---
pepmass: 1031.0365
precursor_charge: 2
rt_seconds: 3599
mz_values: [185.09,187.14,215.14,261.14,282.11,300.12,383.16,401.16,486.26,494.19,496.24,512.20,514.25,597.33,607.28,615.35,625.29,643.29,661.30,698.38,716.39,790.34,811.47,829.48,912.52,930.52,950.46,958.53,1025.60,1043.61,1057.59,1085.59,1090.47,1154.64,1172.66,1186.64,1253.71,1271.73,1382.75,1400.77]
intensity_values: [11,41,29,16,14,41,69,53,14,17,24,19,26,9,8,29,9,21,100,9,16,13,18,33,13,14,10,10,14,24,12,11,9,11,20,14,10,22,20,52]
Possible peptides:
- TLTGK[+114.0429]TITLEVEPSDTIE - secure
Mods: a diglycine remnant of ubiquitin on K5
Theoretical neutral mass: 2060.0525 Da
Explained intensity: 72%
Bond coverage: 10 of 17
Observed mass: 2060.058 Da
Fragment assignments: [(185.09, "internal PS"), (187.14, "a(2)"), (215.14, "b(2)"), (261.14, "y(2)"), (282.11, "internal PSD-H2O"), (300.12, "internal PSD"), (401.16, "internal PSDT"), (597.33, "b(5)-H2O"), (615.35, "b(5)"), (643.29, "y(6)-H2O"), (661.30, "y(6)"), (698.38, "b(6)-H2O"), (716.39, "b(6)"), (790.34, "y(7)"), (811.47, "b(7)-H2O"), (829.48, "b(7)"), (912.52, "b(8)-H2O"), (930.52, "b(8)"), (1025.60, "b(9)-H2O"), (1043.61, "b(9)"), (1154.64, "b(10)-H2O"), (1172.66, "b(10)"), (1253.71, "b(11)-H2O"), (1271.73, "b(11)"), (1382.75, "b(12)-H2O"), (1400.77, "b(12)")]

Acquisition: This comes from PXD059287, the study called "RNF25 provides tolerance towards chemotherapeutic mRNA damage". Sample origin: Homo sapiens. Conditions of this sample: strain: HAP1; material: cells; dose: 5 µM; time: 4 hours; extract: diGly (ubiquitin remnant) peptide enrichment. Digestion protease: trypsin. MS2 spectra: HCD, acquired on Q Exactive Plus.